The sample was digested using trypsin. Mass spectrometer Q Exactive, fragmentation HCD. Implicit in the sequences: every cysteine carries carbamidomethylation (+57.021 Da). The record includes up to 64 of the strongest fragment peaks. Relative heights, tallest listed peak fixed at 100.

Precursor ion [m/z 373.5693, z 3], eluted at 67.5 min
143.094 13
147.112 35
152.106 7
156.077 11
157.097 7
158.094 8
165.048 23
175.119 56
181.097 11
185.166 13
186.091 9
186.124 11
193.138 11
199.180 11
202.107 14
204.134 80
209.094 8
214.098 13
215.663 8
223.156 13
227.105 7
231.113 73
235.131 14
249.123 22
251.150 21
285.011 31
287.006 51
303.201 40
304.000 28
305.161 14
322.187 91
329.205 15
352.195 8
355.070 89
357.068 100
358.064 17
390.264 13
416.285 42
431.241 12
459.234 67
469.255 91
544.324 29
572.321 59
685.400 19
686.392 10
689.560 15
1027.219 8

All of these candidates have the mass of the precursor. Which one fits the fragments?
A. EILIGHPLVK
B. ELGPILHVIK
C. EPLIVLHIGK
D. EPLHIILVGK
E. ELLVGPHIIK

Option D.

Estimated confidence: confident
Peak identities: y1 = 147.112 | y3++ = 152.106 | y2-H2O = 186.124 | y2 = 204.134 | b2-H2O = 209.094 | b2 = 227.105 | y3 = 303.201 | y7++ = 390.264 | y4 = 416.285 | b4-H2O = 459.234 | b5-H2O = 572.321 | b6-H2O = 685.400